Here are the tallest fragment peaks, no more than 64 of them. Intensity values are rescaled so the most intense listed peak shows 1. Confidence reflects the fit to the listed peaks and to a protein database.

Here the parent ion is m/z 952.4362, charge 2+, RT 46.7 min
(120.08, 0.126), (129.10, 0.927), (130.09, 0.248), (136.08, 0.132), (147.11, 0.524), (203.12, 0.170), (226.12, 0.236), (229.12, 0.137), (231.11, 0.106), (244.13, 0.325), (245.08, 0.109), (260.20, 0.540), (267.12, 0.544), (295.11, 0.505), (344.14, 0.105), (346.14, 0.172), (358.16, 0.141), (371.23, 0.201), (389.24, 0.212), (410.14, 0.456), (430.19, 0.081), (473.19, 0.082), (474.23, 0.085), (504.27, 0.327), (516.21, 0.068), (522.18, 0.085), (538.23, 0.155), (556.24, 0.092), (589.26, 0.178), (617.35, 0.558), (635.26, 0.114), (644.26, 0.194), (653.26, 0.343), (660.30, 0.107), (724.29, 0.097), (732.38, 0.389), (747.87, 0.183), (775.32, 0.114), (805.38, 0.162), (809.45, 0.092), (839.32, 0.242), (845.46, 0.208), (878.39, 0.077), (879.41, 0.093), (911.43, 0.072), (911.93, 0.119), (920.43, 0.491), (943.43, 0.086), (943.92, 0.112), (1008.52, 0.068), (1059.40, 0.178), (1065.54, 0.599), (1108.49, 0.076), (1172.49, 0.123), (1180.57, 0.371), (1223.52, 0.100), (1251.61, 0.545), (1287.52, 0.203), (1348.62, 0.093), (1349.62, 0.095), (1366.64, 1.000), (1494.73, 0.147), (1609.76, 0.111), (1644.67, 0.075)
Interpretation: M[Oxidation]FDKN[Deamidated]ADGYIDLDELK
Confidence in the match: firm, 99%
Close rivals: none found
Molecular formula: C83H126N18O31S; Explained intensity: 92%; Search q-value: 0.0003; Source protein: Troponin C, slow skeletal and cardiac muscles (TNNC1, P63316); Protein positions: 103-118; Precursor neutral mass: 1902.858 Da; Order not shown by the fragments: M1-F2
Peak annotations: 120.08 -> F immonium; 129.10 -> y1-H2O; 130.09 -> y1-NH3; 136.08 -> Y immonium; 147.11 -> y1; 229.12 -> ID internal; 231.11 -> b2-CH4SO; 244.13 -> DK internal; 245.08 -> DE internal; 260.20 -> y2; 267.12 -> a2; 295.11 -> b2; 344.14 -> DLD internal; 346.14 -> b3-CH4SO; 358.16 -> LDE internal; 371.23 -> y3-H2O; 389.24 -> y3; 410.14 -> b3; 430.19 -> DKN[Deamidated]A internal; 473.19 -> DLDE internal; 474.23 -> b4-CH4SO; 504.27 -> y4; 538.23 -> b4; 589.26 -> b5-CH4SO; 617.35 -> y5; 644.26 -> b11²⁺; 653.26 -> b5; 660.30 -> b6-CH4SO; 724.29 -> b6; 732.38 -> y6; 747.87 -> y13²⁺; 775.32 -> b7-CH4SO; 805.38 -> y14²⁺; 839.32 -> b7; 845.46 -> y7; 920.43 -> parent-CH4SO²⁺; 943.43 -> parent-H2O²⁺; 943.92 -> parent-NH3²⁺; 1008.52 -> y8; 1059.40 -> b9; 1065.54 -> y9; 1108.49 -> b10-CH4SO; 1172.49 -> b10; 1180.57 -> y10; 1223.52 -> b11-CH4SO; 1251.61 -> y11; 1287.52 -> b11; 1348.62 -> y12-H2O; 1349.62 -> y12-NH3; 1366.64 -> y12; 1494.73 -> y13; 1609.76 -> y14; 1644.67 -> b14

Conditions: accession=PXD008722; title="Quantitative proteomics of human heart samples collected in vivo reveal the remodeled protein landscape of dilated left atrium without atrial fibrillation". Source species: Homo sapiens. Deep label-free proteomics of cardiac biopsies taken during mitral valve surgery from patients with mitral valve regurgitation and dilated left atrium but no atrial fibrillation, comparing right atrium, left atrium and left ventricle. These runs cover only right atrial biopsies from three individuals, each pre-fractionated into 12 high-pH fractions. The proteins underwent trypsin digestion. Mass spectrometer: Q Exactive. Fragmentation method: HCD.